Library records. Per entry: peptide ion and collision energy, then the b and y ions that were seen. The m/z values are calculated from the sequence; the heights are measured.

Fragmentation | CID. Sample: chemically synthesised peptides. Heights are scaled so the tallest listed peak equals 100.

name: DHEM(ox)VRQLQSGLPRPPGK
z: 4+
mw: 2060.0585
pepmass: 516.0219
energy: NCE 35
mz_values: [147.113,185.452,204.134,253.093,255.497,262.118,265.089,274.505,301.187,303.515,304.805,314.623,326.200,342.499,346.201,382.136,385.185,392.674,398.240,411.253,414.196,426.582,433.203,454.769,456.703,470.898,478.616,503.249,511.639,513.245,529.171,554.341,555.283,560.651,575.341,577.275,587.634,603.665,620.791,628.240,638.992,639.370,649.301,649.351,651.394,705.843,717.420,754.370,764.478,766.955,784.341,821.499,840.472,908.531,912.399,929.473,957.984,1025.483,1036.590,1240.574,1297.595]
intensity_values: [0.5,1.4,0.8,16.2,2.5,0.8,4.9,0.4,1.4,1.1,0.8,1.7,40.6,2.2,1.0,3.6,9.8,1.4,4.8,2.6,3.3,1.7,2.0,6.1,8.9,3.8,8.2,10.3,1.4,0.2,1.9,4.8,8.5,18.1,4.2,17.0,3.6,45.5,9.3,10.6,39.2,39.2,69.6,69.6,100.0,16.8,5.7,0.7,1.9,1.6,1.0,3.1,0.3,2.9,0.6,0.2,0.1,0.8,0.4,0.1,0.2]
annotation: ["y1","y5³⁺","y2","b2","y7³⁺","b6³⁺","b4²⁺","y8³⁺","y3","y9³⁺","b7³⁺","b5²⁺","y6²⁺","b8³⁺","y10³⁺","b3","b9³⁺","b6²⁺","y4","y8²⁺","b10³⁺","y12³⁺","b11³⁺","y9²⁺","b7²⁺","b12³⁺","y13³⁺","b13³⁺","y14³⁺","b8²⁺","b4","y5","b14³⁺","y15³⁺","y11²⁺","b9²⁺","b15³⁺","y16³⁺","b10²⁺","b5","b17³⁺","y12²⁺","b11²⁺","y17³⁺","y6","b12²⁺","y13²⁺","b13²⁺","y7","y14²⁺","b6","y8","y15²⁺","y9","b7","b16²⁺","b17²⁺","b8","y10","b10","b11"]

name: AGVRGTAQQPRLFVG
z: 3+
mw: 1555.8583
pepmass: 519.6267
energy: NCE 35
mz_values: [175.108,221.132,228.134,296.184,307.174,322.176,344.711,371.204,384.235,408.740,435.233,435.260,441.257,472.769,483.759,508.288,542.305,558.812,561.810,587.322,591.361,613.342,618.352,665.373,688.414,691.886,714.907,741.400,741.420,743.418,816.473,869.459,944.531,966.512]
intensity_values: [3.0,0.1,0.2,0.1,0.8,0.6,4.2,8.1,0.6,1.4,28.5,28.5,0.6,2.8,1.0,1.4,0.6,0.2,1.5,0.4,0.4,2.9,7.4,0.5,19.1,100.0,0.7,54.7,54.7,1.3,3.5,2.3,0.1,0.1]
annotation: ["y2","b5²⁺","b3","y5²⁺","b7²⁺","y3","y6²⁺","b8²⁺","b4","y7²⁺","b9²⁺","y4","b5","y8²⁺","b10²⁺","y9²⁺","b6","y10²⁺","b11²⁺","y11²⁺","y5","b7","b12²⁺","y12²⁺","y6","b13²⁺","y13²⁺","b8","b14²⁺","y14²⁺","y7","b9","y8","b10"]

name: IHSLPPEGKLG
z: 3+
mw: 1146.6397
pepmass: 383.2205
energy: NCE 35
mz_values: [126.079,159.113,189.123,226.137,251.150,252.145,274.663,300.671,317.218,323.190,338.182,349.198,374.240,387.711,405.740,416.222,449.256,451.266,503.282,517.785,548.319,600.335,645.372,697.388,774.414,831.436]
intensity_values: [0.9,2.1,7.1,4.1,8.3,4.9,79.1,21.3,5.9,39.8,7.1,94.5,100.0,1.5,2.9,2.3,4.3,87.9,46.9,9.0,35.7,85.4,0.2,1.3,0.1,0.3]
annotation: ["b2²⁺","y3²⁺","y2","b4²⁺","b2","y5²⁺","b5²⁺","y6²⁺","y3","b6²⁺","b3","y7²⁺","y4","b7²⁺","y8²⁺","b8²⁺","y9²⁺","b4","y5","y10²⁺","b5","y6","b6","y7","b7","b8"]

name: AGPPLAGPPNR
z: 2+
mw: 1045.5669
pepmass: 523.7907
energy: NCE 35
mz_values: [175.119,226.119,270.648,289.162,306.167,323.171,386.215,411.235,436.255,459.761,483.267,488.272,507.293,540.289,564.314,611.326,661.367,724.410,758.420,821.463,872.462,918.516,975.537]
intensity_values: [0.7,1.5,0.1,1.3,0.1,0.6,0.6,0.3,7.1,100.0,11.6,3.3,17.8,19.8,8.6,8.6,0.6,1.4,0.5,9.2,0.7,0.7,0.1]
annotation: ["y1","b3","y5²⁺","y2","y6²⁺","b4","y3","y8²⁺","b5","y9²⁺","y4","y10²⁺","b6","y5","b7","y6","b8","y7","b9","y8","b10","y9","y10"]